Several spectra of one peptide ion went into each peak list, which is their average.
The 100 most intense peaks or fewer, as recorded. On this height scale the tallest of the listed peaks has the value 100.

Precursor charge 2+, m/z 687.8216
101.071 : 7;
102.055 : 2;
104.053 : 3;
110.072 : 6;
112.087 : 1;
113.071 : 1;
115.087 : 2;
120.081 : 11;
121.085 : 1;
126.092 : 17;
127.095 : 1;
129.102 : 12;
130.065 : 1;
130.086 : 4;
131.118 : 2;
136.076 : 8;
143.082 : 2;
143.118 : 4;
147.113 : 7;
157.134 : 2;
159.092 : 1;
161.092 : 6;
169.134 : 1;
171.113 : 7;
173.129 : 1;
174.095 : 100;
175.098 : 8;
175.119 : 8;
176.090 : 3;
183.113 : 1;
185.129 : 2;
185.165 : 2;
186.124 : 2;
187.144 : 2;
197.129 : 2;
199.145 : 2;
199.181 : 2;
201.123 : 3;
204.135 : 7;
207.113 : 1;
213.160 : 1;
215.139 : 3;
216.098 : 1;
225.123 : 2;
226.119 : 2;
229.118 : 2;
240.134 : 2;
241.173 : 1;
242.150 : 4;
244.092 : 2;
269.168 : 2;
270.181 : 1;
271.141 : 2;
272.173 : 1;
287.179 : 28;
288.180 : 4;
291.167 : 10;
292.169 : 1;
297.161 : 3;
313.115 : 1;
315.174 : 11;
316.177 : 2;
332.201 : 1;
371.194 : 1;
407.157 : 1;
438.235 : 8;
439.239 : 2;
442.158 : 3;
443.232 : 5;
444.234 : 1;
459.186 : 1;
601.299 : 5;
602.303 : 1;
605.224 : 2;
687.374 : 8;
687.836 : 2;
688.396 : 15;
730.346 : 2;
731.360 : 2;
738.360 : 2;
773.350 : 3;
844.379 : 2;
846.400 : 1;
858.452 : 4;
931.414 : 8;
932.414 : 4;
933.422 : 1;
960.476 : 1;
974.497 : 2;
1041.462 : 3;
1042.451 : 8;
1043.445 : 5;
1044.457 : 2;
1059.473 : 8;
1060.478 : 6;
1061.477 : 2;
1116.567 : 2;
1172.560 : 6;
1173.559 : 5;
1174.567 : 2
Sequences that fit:
#1 [Propionamide]-MLQSNEYFSGK, almost certain, 99%
Mods: propionamide on the N-terminus; Chemical formula: C60H91N15O20S; Intensity explained: 34%; Bond coverage: 10 of 10; Protein's organism: Escherichia coli; Stretches of unproven order: none
Fragment ions: 101.071 is immonium Q | 102.055 is immonium E | 104.053 is immonium M | 120.081 is immonium F | 121.085 is immonium F M+1 | 129.102 is y(1)-H2O | 130.086 is y(1)-NH3 | 136.076 is immonium Y | 147.113 is y(1) | 186.124 is y(2)-H2O | 204.135 is y(2) | 291.167 is y(3) | 292.169 is y(3) M+1 | 407.157 is int. NEY | 438.235 is y(4) | 439.239 is y(4) M+1 | 443.232 is int. LQSN | 444.234 is int. LQSN M+1 | 459.186 is int. QSNE | 601.299 is y(5) | 602.303 is y(5) M+1 | 730.346 is y(6) | 844.379 is y(7) | 931.414 is y(8) | 932.414 is y(8) M+1 | 933.422 is y(8) M+2 | 1041.462 is y(9)-H2O | 1042.451 is y(9)-NH3 | 1043.445 is y(9)-NH3 M+1 | 1044.457 is y(9)-NH3 M+2 | 1059.473 is y(9) | 1060.478 is y(9) M+1 | 1061.477 is y(9) M+2 | 1172.560 is y(10) | 1173.559 is y(10) M+1 | 1174.567 is y(10) M+2

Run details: Organism(s): Escherichia coli. The fragments were produced by HCD.